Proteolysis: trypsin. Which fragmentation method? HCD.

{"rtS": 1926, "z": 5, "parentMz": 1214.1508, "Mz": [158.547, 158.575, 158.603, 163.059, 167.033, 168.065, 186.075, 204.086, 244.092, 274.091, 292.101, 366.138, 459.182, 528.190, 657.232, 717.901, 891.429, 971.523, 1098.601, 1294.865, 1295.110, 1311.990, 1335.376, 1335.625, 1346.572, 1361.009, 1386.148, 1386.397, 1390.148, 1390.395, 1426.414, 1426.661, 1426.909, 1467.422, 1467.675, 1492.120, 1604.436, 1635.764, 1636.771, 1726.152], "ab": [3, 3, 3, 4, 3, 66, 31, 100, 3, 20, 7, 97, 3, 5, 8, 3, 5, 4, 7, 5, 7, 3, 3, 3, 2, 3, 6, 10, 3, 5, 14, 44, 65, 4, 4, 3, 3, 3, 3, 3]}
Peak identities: no assignments
Match: no peptide assigned
Neutral mass: 6065.718 Da